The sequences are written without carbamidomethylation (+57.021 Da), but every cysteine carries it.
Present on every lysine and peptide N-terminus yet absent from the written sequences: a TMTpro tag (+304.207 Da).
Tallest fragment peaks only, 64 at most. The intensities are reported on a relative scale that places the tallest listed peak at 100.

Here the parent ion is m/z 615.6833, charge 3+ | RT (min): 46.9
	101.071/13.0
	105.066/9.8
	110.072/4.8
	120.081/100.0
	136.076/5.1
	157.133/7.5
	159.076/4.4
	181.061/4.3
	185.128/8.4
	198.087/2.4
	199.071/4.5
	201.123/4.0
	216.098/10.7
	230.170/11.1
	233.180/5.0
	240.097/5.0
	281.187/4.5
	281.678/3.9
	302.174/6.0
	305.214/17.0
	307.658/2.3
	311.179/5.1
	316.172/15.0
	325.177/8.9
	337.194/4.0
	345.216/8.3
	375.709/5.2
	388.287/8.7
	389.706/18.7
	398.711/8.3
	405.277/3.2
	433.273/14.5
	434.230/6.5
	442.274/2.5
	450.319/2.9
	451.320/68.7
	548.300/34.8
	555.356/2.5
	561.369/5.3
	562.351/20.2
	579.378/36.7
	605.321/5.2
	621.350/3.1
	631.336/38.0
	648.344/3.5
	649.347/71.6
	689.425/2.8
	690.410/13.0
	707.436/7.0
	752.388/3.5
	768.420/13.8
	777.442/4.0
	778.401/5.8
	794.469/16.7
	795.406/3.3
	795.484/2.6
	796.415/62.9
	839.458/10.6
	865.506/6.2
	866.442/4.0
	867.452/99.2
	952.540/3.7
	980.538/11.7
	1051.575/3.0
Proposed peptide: QDTFALASQQK
Probability: 0.99
Mods: only the fixed ones
Calculated mass: 1844.0289 Da
Error: -0.5 ppm
Share of listed intensity explained: 80%
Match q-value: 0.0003
From protein: 3-ketoacyl-CoA thiolase, peroxisomal (ACAA1, P09110)
Position in protein: 199-209
Protein's organism: Homo sapiens
Neutral mass: 1844.028 Da
Order not fixed by the main ion series: none
Marked peaks: immonium Q 101.07, immonium F 120.08, internal AL-CO 157.13, internal AS 159.08, internal AL 185.13, internal SQ-H2O 198.09, internal SQ 216.10, y2-NH3++ 281.68, whole tag 305.21, a1 405.28, b1 433.27, y1 451.32, b2 548.30, y2-H2O 561.37, y2-NH3 562.35, y2 579.38, a3 621.35, b3-H2O 631.34, b3 649.35, y3-H2O 689.43, y3-NH3 690.41, y3 707.44, a4 768.42, y4-NH3 777.44, b4-H2O 778.40, y4 794.47, b4 796.42, a5 839.46, y5 865.51, b5 867.45, a6 952.54, b6 980.54, b7 1051.58

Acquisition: Organism: Homo sapiens. Time-resolved IMPRINTS-CETSA (thermal shift proteomics) study of PC3 prostate cancer cells treated with 1 mM gemfibrozil, to find proteins whose thermal stability changes over time after treatment. DMSO control and four treatment times (30 min, 2 h, 6 h, 12 h) in three biological replicates were TMT16-multiplexed per heating temperature and fractionated before LC-MS. Sample details: strain: PC3; fraction: 12. Enzymatic digestion was performed using trypsin. Spectra were recorded on Q Exactive using HCD fragmentation.